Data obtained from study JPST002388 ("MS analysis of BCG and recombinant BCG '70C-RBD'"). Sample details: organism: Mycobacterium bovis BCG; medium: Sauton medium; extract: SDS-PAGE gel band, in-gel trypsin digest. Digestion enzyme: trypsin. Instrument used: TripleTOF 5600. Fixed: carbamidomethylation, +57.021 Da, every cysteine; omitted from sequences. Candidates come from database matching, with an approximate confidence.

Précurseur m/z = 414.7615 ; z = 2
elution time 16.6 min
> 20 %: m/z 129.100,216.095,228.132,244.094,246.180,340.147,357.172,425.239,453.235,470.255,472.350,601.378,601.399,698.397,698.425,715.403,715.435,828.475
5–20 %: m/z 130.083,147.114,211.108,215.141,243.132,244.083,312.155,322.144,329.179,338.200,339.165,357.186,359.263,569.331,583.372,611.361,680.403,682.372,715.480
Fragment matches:
| m/z | ion |
|---|---|
| 147.114 | y1 +K |
| 246.180 | y2 +V |
| 359.263 | y3 +L |
| 472.350 | y4 +L |
| 601.399 | y5 +E |
| 715.435 | y6 +N |
| 228.132 | b2 +IN |
| 357.172 | b3 +E |
| 470.255 | b4 +L |
| 129.100 | y1-H2O |
| 583.372 | y5-H2O |
| 698.397 | y6-NH3 |
| 211.108 | b2-NH3 |
| 339.165 | b3-H2O |
| 340.147 | b3-NH3 |
| 453.235 | b4-NH3 |
| 329.179 | a3 |
| 243.132 | int(EL) |
Assignment: INELLVK (almost certain, 99%)
Mods: none
Molecular formula: C38H69N9O11
Monoisotopic mass: 827.5117 Da
Explained intensity: 57%
Observed mass: 827.508 Da